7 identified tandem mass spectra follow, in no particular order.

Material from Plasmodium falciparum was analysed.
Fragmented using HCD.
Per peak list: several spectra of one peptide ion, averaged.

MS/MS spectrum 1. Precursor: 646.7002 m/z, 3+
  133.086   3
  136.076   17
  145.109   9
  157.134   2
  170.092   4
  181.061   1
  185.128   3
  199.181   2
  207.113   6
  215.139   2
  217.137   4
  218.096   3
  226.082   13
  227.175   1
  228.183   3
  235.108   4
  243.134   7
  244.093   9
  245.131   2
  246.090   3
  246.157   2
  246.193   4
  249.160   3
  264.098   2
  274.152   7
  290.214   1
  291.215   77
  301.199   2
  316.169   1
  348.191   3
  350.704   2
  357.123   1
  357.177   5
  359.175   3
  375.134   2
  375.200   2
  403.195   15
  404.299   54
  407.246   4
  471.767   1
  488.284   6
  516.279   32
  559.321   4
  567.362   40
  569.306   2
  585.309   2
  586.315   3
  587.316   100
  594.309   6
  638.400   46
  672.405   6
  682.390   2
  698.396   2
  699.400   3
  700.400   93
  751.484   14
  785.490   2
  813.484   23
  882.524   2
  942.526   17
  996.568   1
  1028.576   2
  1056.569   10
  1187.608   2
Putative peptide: (itraq4)-EELALIENMLAYLK(itraq4) (near certain)
Stretches of unproven order: none
Annotated peaks:
  133.086   3 <none>
  136.076   17 <immonium Y>
  145.109   9 <whole tag>
  157.134   2 <internal LA-CO>
  170.092   4 <none>
  181.061   1 <none>
  185.128   3 <internal LA>
  199.181   2 <internal LI-CO>
  207.113   6 <internal AY-CO>
  215.139   2 <internal EL-CO>
  217.137   4 <internal ML-CO>
  218.096   3 <internal NM-CO>
  226.082   13 <internal EN-H2O>
  227.175   1 <internal LI>
  228.183   3 <none>
  235.108   4 <internal AY>
  243.134   7 <internal EL>
  244.093   9 <internal EN>
  245.131   2 <internal ML>
  246.090   3 <internal NM>
  246.157   2 <a1>
  246.193   4 <none>
  249.160   3 <none>
  264.098   2 <none>
  274.152   7 <b1>
  290.214   1 <none>
  291.215   77 <y1>
  301.199   2 <none>
  316.169   1 <internal MLA>
  348.191   3 <internal LAY>
  350.704   2 <none>
  357.123   1 <internal ENM-H2O>
  357.177   5 <internal IEN>
  359.175   3 <internal NML>
  375.134   2 <internal ENM>
  375.200   2 <a2>
  403.195   15 <b2>
  404.299   54 <y2>
  407.246   4 <none>
  471.767   1 <none>
  488.284   6 <a3>
  516.279   32 <b3>
  559.321   4 <a4>
  567.362   40 <y3>
  569.306   2 <b4-H2O>
  585.309   2 <none>
  586.315   3 <none>
  587.316   100 <b4>
  594.309   6 <none>
  638.400   46 <y4>
  672.405   6 <a5>
  682.390   2 <b5-H2O>
  698.396   2 <none>
  699.400   3 <none>
  700.400   93 <b5>
  751.484   14 <y5>
  785.490   2 <a6>
  813.484   23 <b6>
  882.524   2 <y6>
  942.526   17 <b7>
  996.568   1 <y7>
  1028.576   2 <a8>
  1056.569   10 <b8>
  1187.608   2 <b9>

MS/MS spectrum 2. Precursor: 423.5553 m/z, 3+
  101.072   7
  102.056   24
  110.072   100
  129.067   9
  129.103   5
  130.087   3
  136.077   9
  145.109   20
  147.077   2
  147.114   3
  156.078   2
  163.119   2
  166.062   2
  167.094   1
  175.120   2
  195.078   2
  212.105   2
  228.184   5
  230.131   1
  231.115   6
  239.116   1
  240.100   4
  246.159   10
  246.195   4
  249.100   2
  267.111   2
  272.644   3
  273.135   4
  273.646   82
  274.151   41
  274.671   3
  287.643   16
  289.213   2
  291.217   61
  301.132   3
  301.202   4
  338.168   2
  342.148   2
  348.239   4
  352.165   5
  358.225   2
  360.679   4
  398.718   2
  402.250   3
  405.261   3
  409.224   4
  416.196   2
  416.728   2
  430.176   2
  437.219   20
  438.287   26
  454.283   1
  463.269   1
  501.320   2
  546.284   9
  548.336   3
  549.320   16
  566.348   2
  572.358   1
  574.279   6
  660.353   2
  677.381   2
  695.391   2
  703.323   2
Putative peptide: (itraq4)-EYHEQFK(itraq4) (near certain)
Stretches of unproven order: none
Annotated peaks:
  101.072   7 <immonium Q>
  102.056   24 <immonium E>
  110.072   100 <immonium H>
  129.067   9 <none>
  129.103   5 <none>
  130.087   3 <none>
  136.077   9 <immonium Y>
  145.109   20 <whole tag>
  147.077   2 <none>
  147.114   3 <none>
  156.078   2 <none>
  163.119   2 <none>
  166.062   2 <none>
  167.094   1 <none>
  175.120   2 <none>
  195.078   2 <none>
  212.105   2 <none>
  228.184   5 <none>
  230.131   1 <none>
  231.115   6 <none>
  239.116   1 <internal HE-CO>
  240.100   4 <none>
  246.159   10 <a1>
  246.195   4 <none>
  249.100   2 <internal HE-H2O>
  267.111   2 <internal HE>
  272.644   3 <none>
  273.135   4 <internal YH-CO>
  273.646   82 <none>
  274.151   41 <b1>
  274.671   3 <none>
  287.643   16 <b3++>
  289.213   2 <none>
  291.217   61 <y1>
  301.132   3 <internal YH>
  301.202   4 <none>
  338.168   2 <none>
  342.148   2 <none>
  348.239   4 <none>
  352.165   5 <b4++>
  358.225   2 <none>
  360.679   4 <none>
  398.718   2 <none>
  402.250   3 <none>
  405.261   3 <none>
  409.224   4 <a2>
  416.196   2 <b5++>
  416.728   2 <y5++>
  430.176   2 <internal YHE>
  437.219   20 <b2>
  438.287   26 <y2>
  454.283   1 <none>
  463.269   1 <none>
  501.320   2 <none>
  546.284   9 <a3>
  548.336   3 <y3-H2O>
  549.320   16 <y3-NH3>
  566.348   2 <y3>
  572.358   1 <none>
  574.279   6 <b3>
  660.353   2 <none>
  677.381   2 <y4-H2O>
  695.391   2 <y4>
  703.323   2 <b4>

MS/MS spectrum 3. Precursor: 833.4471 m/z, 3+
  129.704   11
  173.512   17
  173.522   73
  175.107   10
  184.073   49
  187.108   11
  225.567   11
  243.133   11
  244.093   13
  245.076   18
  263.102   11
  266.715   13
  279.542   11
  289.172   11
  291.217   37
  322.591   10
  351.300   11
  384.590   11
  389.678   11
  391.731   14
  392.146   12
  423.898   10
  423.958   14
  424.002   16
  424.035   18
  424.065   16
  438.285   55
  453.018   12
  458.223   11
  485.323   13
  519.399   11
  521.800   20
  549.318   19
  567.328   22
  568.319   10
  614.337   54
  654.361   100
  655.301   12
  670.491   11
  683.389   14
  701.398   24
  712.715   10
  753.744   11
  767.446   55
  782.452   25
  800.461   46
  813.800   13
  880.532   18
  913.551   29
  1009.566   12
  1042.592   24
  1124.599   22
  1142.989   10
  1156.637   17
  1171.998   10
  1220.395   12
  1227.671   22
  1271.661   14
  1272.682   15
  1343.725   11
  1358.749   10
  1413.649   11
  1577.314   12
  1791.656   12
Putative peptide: (itraq4)-GIGLESVLENAFDELISEFK(itraq4) (near certain)
Stretches of unproven order: G1-L4, E5-S6
Annotated peaks:
  129.704   11 <none>
  173.512   17 <none>
  173.522   73 <none>
  175.107   10 <none>
  184.073   49 <none>
  187.108   11 <internal SV>
  225.567   11 <none>
  243.133   11 <internal LE>
  244.093   13 <internal EN>
  245.076   18 <internal DE>
  263.102   11 <internal FD>
  266.715   13 <none>
  279.542   11 <none>
  289.172   11 <none>
  291.217   37 <y1>
  322.591   10 <none>
  351.300   11 <none>
  384.590   11 <none>
  389.678   11 <none>
  391.731   14 <none>
  392.146   12 <internal FDE>
  423.898   10 <none>
  423.958   14 <none>
  424.002   16 <none>
  424.035   18 <none>
  424.065   16 <none>
  438.285   55 <y2>
  453.018   12 <none>
  458.223   11 <none>
  485.323   13 <b4>
  519.399   11 <none>
  521.800   20 <none>
  549.318   19 <y3-H2O>
  567.328   22 <y3>
  568.319   10 <none>
  614.337   54 <none>
  654.361   100 <y4>
  655.301   12 <none>
  670.491   11 <none>
  683.389   14 <b6-H2O>
  701.398   24 <b6>
  712.715   10 <none>
  753.744   11 <none>
  767.446   55 <y5>
  782.452   25 <b7-H2O>
  800.461   46 <b7>
  813.800   13 <none>
  880.532   18 <y6>
  913.551   29 <b8>
  1009.566   12 <y7>
  1042.592   24 <b9>
  1124.599   22 <y8>
  1142.989   10 <none>
  1156.637   17 <b10>
  1171.998   10 <none>
  1220.395   12 <none>
  1227.671   22 <b11>
  1271.661   14 <y9>
  1272.682   15 <y9 isotope>
  1343.725   11 <none>
  1358.749   10 <none>
  1413.649   11 <none>
  1577.314   12 <none>
  1791.656   12 <none>

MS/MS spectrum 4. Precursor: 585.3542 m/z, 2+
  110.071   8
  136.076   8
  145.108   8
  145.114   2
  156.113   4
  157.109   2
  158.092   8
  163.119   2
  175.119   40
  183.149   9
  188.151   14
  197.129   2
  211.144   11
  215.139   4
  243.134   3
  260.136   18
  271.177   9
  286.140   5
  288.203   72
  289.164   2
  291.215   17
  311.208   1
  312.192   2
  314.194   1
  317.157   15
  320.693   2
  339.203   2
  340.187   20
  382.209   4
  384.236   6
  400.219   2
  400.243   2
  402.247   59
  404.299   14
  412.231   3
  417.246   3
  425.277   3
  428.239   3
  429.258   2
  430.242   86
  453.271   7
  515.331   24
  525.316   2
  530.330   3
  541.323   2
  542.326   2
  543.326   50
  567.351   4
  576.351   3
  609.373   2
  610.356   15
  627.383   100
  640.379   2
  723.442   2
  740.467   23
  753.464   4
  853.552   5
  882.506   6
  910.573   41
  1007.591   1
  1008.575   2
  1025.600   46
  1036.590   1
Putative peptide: (itraq4)-DGLIPLEIR (near certain)
Stretches of unproven order: none
Annotated peaks:
  110.071   8 <none>
  136.076   8 <none>
  145.108   8 <whole tag>
  145.114   2 <none>
  156.113   4 <none>
  157.109   2 <y1-H2O>
  158.092   8 <y1-NH3>
  163.119   2 <none>
  175.119   40 <y1>
  183.149   9 <internal IP-CO>
  188.151   14 <none>
  197.129   2 <none>
  211.144   11 <internal IP>
  215.139   4 <internal LE-CO>
  243.134   3 <internal LE>
  260.136   18 <b1>
  271.177   9 <y2-NH3>
  286.140   5 <none>
  288.203   72 <y2>
  289.164   2 <a2>
  291.215   17 <none>
  311.208   1 <none>
  312.192   2 <none>
  314.194   1 <y5++>
  317.157   15 <b2>
  320.693   2 <none>
  339.203   2 <none>
  340.187   20 <internal PLE>
  382.209   4 <none>
  384.236   6 <none>
  400.219   2 <y3-NH3>
  400.243   2 <none>
  402.247   59 <a3>
  404.299   14 <none>
  412.231   3 <b3-H2O>
  417.246   3 <y3>
  425.277   3 <none>
  428.239   3 <none>
  429.258   2 <none>
  430.242   86 <b3>
  453.271   7 <internal IPLE>
  515.331   24 <a4>
  525.316   2 <b4-H2O>
  530.330   3 <y4>
  541.323   2 <none>
  542.326   2 <none>
  543.326   50 <b4>
  567.351   4 <none>
  576.351   3 <precursor-H2O++>
  609.373   2 <y5-H2O>
  610.356   15 <y5-NH3>
  627.383   100 <y5>
  640.379   2 <b5>
  723.442   2 <y6-NH3>
  740.467   23 <y6>
  753.464   4 <b6>
  853.552   5 <y7>
  882.506   6 <b7>
  910.573   41 <y8>
  1007.591   1 <none>
  1008.575   2 <none>
  1025.600   46 <none>
  1036.590   1 <none>

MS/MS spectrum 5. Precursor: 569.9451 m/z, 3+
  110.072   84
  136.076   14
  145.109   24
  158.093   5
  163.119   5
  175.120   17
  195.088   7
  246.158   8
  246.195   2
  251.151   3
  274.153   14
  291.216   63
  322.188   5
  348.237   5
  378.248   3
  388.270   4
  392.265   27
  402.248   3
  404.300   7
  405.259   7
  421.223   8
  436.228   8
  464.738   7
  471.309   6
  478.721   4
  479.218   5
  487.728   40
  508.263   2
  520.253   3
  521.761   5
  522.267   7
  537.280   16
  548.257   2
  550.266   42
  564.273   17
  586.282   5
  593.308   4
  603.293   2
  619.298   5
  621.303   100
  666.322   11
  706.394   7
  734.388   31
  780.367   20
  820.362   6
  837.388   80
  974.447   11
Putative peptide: (itraq4)-EFEALHGNENTFR (near certain)
Stretches of unproven order: N10-T11
Annotated peaks:
  110.072   84 <immonium H>
  136.076   14 <none>
  145.109   24 <whole tag>
  158.093   5 <y1-NH3>
  163.119   5 <none>
  175.120   17 <y1>
  195.088   7 <internal HG>
  246.158   8 <a1>
  246.195   2 <none>
  251.151   3 <internal LH>
  274.153   14 <b1>
  291.216   63 <none>
  322.188   5 <y2>
  348.237   5 <none>
  378.248   3 <none>
  388.270   4 <none>
  392.265   27 <none>
  402.248   3 <none>
  404.300   7 <none>
  405.259   7 <none>
  421.223   8 <b2>
  436.228   8 <b6++>
  464.738   7 <b7++>
  471.309   6 <none>
  478.721   4 <y8-H2O++>
  479.218   5 <y8-NH3++>
  487.728   40 <y8++>
  508.263   2 <none>
  520.253   3 <y4-NH3>
  521.761   5 <b8++>
  522.267   7 <a3>
  537.280   16 <y4>
  548.257   2 <none>
  550.266   42 <b3>
  564.273   17 <precursor-NH3+++>
  586.282   5 <b9++>
  593.308   4 <a4>
  603.293   2 <b4-H2O>
  619.298   5 <none>
  621.303   100 <b4>
  666.322   11 <y5>
  706.394   7 <a5>
  734.388   31 <b5>
  780.367   20 <y6>
  820.362   6 <y7-NH3>
  837.388   80 <y7>
  974.447   11 <y8>

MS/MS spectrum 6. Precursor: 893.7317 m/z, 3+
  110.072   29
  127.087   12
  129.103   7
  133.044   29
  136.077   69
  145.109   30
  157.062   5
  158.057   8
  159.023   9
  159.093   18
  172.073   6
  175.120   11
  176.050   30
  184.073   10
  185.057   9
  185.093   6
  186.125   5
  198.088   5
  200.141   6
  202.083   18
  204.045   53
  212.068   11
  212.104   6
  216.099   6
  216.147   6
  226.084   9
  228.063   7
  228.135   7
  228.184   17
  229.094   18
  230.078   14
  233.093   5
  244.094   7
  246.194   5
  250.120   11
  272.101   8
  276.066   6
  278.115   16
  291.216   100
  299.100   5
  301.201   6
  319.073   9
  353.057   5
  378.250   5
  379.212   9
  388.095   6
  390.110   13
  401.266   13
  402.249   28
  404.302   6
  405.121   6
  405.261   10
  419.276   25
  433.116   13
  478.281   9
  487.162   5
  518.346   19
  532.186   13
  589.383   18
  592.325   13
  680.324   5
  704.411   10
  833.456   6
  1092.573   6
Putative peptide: (itraq4)-AYVNYENQNWMAQQDC(cam)NDK(itraq4) (very likely)
Stretches of unproven order: Y5-D15, C16-D18
Annotated peaks:
  110.072   29 <none>
  127.087   12 <none>
  129.103   7 <none>
  133.044   29 <immonium C(cam)>
  136.077   69 <immonium Y>
  145.109   30 <whole tag>
  157.062   5 <none>
  158.057   8 <none>
  159.023   9 <none>
  159.093   18 <immonium W>
  172.073   6 <none>
  175.120   11 <none>
  176.050   30 <none>
  184.073   10 <none>
  185.057   9 <none>
  185.093   6 <none>
  186.125   5 <none>
  198.088   5 <none>
  200.141   6 <none>
  202.083   18 <none>
  204.045   53 <none>
  212.068   11 <none>
  212.104   6 <none>
  216.099   6 <none>
  216.147   6 <b1>
  226.084   9 <none>
  228.063   7 <none>
  228.135   7 <none>
  228.184   17 <none>
  229.094   18 <none>
  230.078   14 <none>
  233.093   5 <none>
  244.094   7 <none>
  246.194   5 <none>
  250.120   11 <none>
  272.101   8 <none>
  276.066   6 <none>
  278.115   16 <none>
  291.216   100 <y1>
  299.100   5 <none>
  301.201   6 <none>
  319.073   9 <none>
  353.057   5 <none>
  378.250   5 <none>
  379.212   9 <b2>
  388.095   6 <none>
  390.110   13 <internal DC(cam)N>
  401.266   13 <none>
  402.249   28 <none>
  404.302   6 <none>
  405.121   6 <none>
  405.261   10 <none>
  419.276   25 <none>
  433.116   13 <none>
  478.281   9 <b3>
  487.162   5 <none>
  518.346   19 <none>
  532.186   13 <internal QQDC(cam)>
  589.383   18 <none>
  592.325   13 <b4>
  680.324   5 <y4>
  704.411   10 <none>
  833.456   6 <none>
  1092.573   6 <none>

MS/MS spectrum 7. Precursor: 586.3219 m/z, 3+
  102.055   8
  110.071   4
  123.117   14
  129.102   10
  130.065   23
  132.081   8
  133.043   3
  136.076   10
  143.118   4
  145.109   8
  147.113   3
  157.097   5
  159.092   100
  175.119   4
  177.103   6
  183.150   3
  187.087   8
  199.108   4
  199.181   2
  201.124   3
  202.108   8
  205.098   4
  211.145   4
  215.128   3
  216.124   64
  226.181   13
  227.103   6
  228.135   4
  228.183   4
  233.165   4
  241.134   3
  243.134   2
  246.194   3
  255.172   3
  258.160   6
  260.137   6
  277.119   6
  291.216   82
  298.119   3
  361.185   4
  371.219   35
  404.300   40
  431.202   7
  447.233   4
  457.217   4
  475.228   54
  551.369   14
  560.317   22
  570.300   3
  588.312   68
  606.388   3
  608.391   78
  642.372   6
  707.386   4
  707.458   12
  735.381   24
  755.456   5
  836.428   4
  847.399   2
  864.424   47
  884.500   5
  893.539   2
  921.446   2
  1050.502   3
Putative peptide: (itraq4)-DTNIFEWVGFIK(itraq4) (near certain)
Stretches of unproven order: none
Annotated peaks:
  102.055   8 <immonium E>
  110.071   4 <none>
  123.117   14 <none>
  129.102   10 <internal VG-CO>
  130.065   23 <none>
  132.081   8 <none>
  133.043   3 <none>
  136.076   10 <none>
  143.118   4 <none>
  145.109   8 <whole tag>
  147.113   3 <none>
  157.097   5 <internal VG>
  159.092   100 <immonium W>
  175.119   4 <none>
  177.103   6 <internal GF-CO>
  183.150   3 <none>
  187.087   8 <none>
  199.108   4 <none>
  199.181   2 <none>
  201.124   3 <none>
  202.108   8 <none>
  205.098   4 <internal GF>
  211.145   4 <none>
  215.128   3 <none>
  216.124   64 <none>
  226.181   13 <none>
  227.103   6 <none>
  228.135   4 <internal NI>
  228.183   4 <none>
  233.165   4 <none>
  241.134   3 <none>
  243.134   2 <none>
  246.194   3 <none>
  255.172   3 <none>
  258.160   6 <none>
  260.137   6 <b1>
  277.119   6 <internal FE>
  291.216   82 <y1>
  298.119   3 <none>
  361.185   4 <b2>
  371.219   35 <none>
  404.300   40 <y2>
  431.202   7 <none>
  447.233   4 <a3>
  457.217   4 <b3-H2O>
  475.228   54 <b3>
  551.369   14 <y3>
  560.317   22 <a4>
  570.300   3 <b4-H2O>
  588.312   68 <b4>
  606.388   3 <none>
  608.391   78 <y4>
  642.372   6 <none>
  707.386   4 <a5>
  707.458   12 <y5>
  735.381   24 <b5>
  755.456   5 <none>
  836.428   4 <a6>
  847.399   2 <b6-NH3>
  864.424   47 <b6>
  884.500   5 <none>
  893.539   2 <y6>
  921.446   2 <none>
  1050.502   3 <b7>